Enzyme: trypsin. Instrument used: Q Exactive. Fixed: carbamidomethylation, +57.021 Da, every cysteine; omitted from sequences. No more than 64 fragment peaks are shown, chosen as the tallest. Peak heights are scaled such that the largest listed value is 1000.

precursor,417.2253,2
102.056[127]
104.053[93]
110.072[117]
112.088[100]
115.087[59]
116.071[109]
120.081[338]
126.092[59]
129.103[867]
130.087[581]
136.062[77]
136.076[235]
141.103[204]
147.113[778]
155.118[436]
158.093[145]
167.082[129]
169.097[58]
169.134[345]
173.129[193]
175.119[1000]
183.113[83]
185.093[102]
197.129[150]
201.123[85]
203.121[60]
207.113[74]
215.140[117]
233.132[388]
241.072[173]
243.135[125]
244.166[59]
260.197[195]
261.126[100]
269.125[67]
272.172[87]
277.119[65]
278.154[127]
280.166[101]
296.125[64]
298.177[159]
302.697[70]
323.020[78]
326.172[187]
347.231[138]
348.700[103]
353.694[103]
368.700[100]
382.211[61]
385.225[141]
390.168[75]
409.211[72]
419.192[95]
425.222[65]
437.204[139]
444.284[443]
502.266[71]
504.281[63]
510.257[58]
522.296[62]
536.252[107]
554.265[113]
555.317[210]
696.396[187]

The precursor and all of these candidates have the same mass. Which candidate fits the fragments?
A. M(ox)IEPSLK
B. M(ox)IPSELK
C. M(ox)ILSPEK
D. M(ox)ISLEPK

Candidate A.

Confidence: 99%
Fragment annotation:
- y_1-H2O, 129.103
- y_1, 147.113
- y_1-NH3, 130.087
- y_4, 444.284
- a_2, 233.132
- y_5-H2O, 555.317
- y_2, 260.197
- b_3-CH4SO, 326.172
- internal PSL, 298.177
- b_2-CH4SO, 197.129
- prec-CH4SO^2+, 385.225
- y_3, 347.231
- E immonium, 102.056
- internal PSL-H2O, 280.166
- b_2, 261.126
- M immonium, 104.053
- b_3, 390.168
- b_5-CH4SO, 510.257